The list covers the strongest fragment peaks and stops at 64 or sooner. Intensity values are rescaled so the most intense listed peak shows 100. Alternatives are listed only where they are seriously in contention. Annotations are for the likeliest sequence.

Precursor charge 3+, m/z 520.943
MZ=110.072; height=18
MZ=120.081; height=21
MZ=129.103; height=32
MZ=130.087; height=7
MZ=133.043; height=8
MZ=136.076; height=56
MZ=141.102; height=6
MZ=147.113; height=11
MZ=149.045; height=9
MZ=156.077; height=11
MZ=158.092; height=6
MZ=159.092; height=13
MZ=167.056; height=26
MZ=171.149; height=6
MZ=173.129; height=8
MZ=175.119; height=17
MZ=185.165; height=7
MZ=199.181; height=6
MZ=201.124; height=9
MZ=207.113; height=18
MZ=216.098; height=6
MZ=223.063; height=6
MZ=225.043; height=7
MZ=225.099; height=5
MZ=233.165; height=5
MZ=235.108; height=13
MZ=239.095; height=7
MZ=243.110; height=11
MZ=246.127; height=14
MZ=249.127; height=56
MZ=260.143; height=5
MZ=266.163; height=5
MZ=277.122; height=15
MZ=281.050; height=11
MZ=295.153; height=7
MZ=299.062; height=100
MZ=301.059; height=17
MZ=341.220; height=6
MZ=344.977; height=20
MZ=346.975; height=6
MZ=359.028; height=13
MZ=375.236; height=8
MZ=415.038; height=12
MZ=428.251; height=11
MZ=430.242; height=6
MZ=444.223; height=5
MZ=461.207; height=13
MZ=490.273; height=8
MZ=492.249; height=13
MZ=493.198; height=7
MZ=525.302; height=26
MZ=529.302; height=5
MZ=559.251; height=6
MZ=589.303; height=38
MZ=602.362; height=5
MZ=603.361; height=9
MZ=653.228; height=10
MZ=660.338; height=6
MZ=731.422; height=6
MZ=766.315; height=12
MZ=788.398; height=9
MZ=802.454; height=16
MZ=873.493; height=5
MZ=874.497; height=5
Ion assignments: y1 +K 147.113 | y4 +PTM[+15.9949] 492.249 | y5 +P 589.303 | y5++ 295.153 | y6 +A 660.338 | b7 788.398 | y1-H2O 129.103 | y1-NH3 130.087 | y2-NH3 277.122 | y4-CH4SO 428.251 | y5-CH4SO 525.302
Call: MQKEISALAPPTM[+15.9949]K [0.90]
Formula: C67H117N17O21S2 | Calculated mass: 1559.8051 Da | Matched intensity: 20% | Cleavages seen: 5 of 13 | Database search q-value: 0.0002 | Residues the ladder does not order: M1-A7, P11-M13

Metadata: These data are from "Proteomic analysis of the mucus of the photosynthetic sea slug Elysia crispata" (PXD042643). Taxonomy: Elysia crispata. Sample conditions: material: mucus; time: adult. Proteins were subjected to digestion with trypsin. These are HCD spectra acquired on Q Exactive.